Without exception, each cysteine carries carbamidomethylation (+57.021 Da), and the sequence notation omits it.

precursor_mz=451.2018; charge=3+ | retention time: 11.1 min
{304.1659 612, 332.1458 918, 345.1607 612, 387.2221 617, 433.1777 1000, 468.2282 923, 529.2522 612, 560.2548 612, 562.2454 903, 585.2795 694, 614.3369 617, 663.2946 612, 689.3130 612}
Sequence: HHLDGETEEER
Estimated confidence: 90%
Could also be: none in contention
Molecular formula: C54H82N18O23; Error: +2.6 ppm; Intensity explained: 46%; Source protein: Glutathione S-transferase Mu 1 (Gstm1, P10649); Species: Mus musculus; Stretches of unproven order: H1-G5, E10-R11
Peak labels:
y2: 304.1659
y5^2: 332.1458
b5: 560.2548
y4: 562.2454
y5: 663.2946
b6: 689.3130

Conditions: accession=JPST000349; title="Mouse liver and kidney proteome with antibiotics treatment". This one is from Mus musculus. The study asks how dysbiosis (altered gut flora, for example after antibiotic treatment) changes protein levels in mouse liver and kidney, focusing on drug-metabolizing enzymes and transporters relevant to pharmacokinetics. The proteins underwent trypsin digestion. The instrument used was TripleTOF 5600.